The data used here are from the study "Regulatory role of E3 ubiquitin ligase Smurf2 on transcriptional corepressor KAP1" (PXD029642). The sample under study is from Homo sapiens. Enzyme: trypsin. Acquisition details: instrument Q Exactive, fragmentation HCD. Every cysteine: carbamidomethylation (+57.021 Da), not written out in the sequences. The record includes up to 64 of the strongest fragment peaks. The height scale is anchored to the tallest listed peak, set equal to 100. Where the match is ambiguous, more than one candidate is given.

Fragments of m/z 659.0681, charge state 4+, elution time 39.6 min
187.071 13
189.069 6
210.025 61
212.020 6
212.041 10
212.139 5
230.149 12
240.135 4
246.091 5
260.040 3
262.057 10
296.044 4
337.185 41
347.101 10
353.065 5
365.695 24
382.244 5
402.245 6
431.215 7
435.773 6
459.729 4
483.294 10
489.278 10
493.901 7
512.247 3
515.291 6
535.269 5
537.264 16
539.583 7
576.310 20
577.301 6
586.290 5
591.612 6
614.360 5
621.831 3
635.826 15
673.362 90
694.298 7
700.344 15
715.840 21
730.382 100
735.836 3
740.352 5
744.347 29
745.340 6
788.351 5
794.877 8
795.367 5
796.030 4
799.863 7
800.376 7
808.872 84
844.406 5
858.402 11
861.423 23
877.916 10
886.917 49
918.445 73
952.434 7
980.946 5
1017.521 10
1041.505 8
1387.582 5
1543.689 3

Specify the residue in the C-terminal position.
Arginine, symbol R.

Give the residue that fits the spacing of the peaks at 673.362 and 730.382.
Taking the difference yields 57.020, in agreement with glycine (G), residue mass 57.021.

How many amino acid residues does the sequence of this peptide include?
A total of 25 residues.

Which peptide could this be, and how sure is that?
KTPGVKPCESSVCGEVGMGPSSLNR [99%]

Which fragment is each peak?
402.245: y3 | 489.278: y4 | 576.310: y5 | 673.362: y6 | 337.185: y6 2+ | 730.382: y7 | 365.695: y7 2+ | 861.423: y8 | 431.215: y8 2+ | 918.445: y9 | 459.729: y9 2+ | 1017.521: y10 | 230.149: b2 | 483.294: b5 | 586.290: b11 2+ | 635.826: b12 2+ | 715.840: b13 2+ | 744.347: b14 2+ | 808.872: b15 2+ | 539.583: b15 3+ | 858.402: b16 2+ | 886.917: b17 2+ | 591.612: b17 3+ | 952.434: b18 2+ | 980.946: b19 2+ | 212.139: b2-H2O | 735.836: b14-NH3 2+ | 799.863: b15-H2O 2+ | 877.916: b17-H2O 2+ | 187.071: int GE | 189.069: int GM | 246.091: int GMG | 347.101: int CGE | 382.244: int PGVK

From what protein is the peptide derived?
Zinc finger protein 627 (ZNF627, Q7L945), residues 94 to 118.